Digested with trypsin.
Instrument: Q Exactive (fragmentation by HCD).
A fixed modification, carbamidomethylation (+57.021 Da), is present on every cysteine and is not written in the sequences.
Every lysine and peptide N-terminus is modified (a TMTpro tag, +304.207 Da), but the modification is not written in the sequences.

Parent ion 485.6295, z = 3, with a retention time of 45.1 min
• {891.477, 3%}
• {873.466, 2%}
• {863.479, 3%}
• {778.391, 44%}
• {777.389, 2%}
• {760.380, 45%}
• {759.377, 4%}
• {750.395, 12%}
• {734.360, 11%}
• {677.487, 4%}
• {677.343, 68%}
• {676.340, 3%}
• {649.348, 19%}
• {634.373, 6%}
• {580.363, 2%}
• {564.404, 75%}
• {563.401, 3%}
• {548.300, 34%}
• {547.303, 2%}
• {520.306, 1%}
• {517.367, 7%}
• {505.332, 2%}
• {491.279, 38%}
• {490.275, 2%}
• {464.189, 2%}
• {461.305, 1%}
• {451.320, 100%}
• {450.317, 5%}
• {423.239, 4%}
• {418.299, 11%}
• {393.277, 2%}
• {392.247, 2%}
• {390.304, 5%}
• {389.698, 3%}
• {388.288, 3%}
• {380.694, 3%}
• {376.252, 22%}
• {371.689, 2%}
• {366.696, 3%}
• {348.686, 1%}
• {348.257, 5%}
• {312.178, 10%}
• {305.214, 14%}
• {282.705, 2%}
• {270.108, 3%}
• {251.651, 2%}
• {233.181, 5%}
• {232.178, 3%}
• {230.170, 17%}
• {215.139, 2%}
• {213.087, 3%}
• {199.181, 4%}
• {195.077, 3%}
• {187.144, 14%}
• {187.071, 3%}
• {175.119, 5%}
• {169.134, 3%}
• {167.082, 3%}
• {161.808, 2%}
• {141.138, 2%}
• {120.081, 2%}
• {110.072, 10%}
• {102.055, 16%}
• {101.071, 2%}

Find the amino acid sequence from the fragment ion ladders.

Converting the precursor at m/z 485.6295 (3+) to neutral mass gives 1453.867 Da.

y series, C-terminal end first, starting from the mass of water plus a proton (19.018):
y1 451.320: +432.302 = K(+304.21)
y2 564.404: +113.084 = L/I
y3 677.487: +113.083 = L/I
Subtracting the last y ion from MH+: 777.39 = a gap of unknown composition

Here is the b series, read from the N-terminus and starting from a proton (1.007):
b1 376.252: +375.245 = A with the terminal +304.21
b2 491.279: +115.027 = D
b3 548.300: +57.021 = G
b4 677.343: +129.043 = E
b5 778.391: +101.048 = T
b6 891.477: +113.086 = L/I
The whole peptide (MH+ - H2O) lies 545.39 above the last b ion, matching possibly K(+304.21) + L/I (order not shown)

With a calculated mass of 1453.864 Da, ADGETILK is the matched peptide. The masses do not tell L from I, so that choice is not read from the ladders.

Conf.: 99%
Annotation: y1 (451.32), y2 (564.40), b4 (677.34), b5-H2O (760.38), b5 (778.39), b2 (491.28), b3 (548.30), b1 (376.25), a4 (649.35), immonium E (102.06), intact tag (305.21), int TI-CO (187.14), a5 (750.40), a1 (348.26), y3 (677.49), b6 (891.48), a6 (863.48), int GE (187.07), int TI (215.14), b6-H2O (873.47), y2++ (282.71), a3 (520.31)